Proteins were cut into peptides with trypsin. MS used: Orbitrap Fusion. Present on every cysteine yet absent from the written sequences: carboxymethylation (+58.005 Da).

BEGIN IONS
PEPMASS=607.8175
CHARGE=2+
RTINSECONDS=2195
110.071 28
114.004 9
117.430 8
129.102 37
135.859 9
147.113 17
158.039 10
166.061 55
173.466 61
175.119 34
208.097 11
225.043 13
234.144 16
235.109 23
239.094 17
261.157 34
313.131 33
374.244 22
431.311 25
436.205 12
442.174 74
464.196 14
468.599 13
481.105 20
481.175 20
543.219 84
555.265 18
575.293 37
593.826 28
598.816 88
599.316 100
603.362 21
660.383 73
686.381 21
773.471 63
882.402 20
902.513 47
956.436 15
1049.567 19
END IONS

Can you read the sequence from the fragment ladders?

For the precursor at m/z 607.8175 in charge state 2+, the neutral mass is 1213.620 Da.

The y series is read from the C-terminus and starts from water plus a proton (19.018):
y1 175.119: +156.101 = R
y3 431.311: +256.192 = a mass that would fit K + K
y5 603.362: +172.051 = maybe D + G; order not shown
y6 660.383: +57.021 = G
y7 773.471: +113.088 = L/I
y8 902.513: +129.042 = E
y9 1049.567: +147.054 = F
Spacing between the final y ion and MH+: 165.06 = H with the terminal +27.99

b fragments, read from the N-terminus, starting with one proton (1.007):
b1 166.061: +165.054 = H with the terminal +27.99
b2 313.131: +147.070 = F
b3 442.174: +129.043 = E
b4 555.265: +113.091 = L/I

Sequence with mass gaps: (fo)-HFELG[172.051 Da][256.192 Da]R. I and L are not distinguished.

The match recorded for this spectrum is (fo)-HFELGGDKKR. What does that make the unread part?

GD weighs 172.048, for the gap of 172.051.
KK weighs 256.190, for the gap of 256.192.
Total: 1213.620 Da calculated, 1213.620 Da from the precursor.

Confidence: probable, 90%
Assigned peaks:
110.071: immonium H
166.061: b1
175.119: y1
313.131: b2
431.311: y3
442.174: b3
555.265: b4
598.816: precursor-H2O++
599.316: precursor-NH3++
603.362: y5
660.383: y6
773.471: y7
902.513: y8
1049.567: y9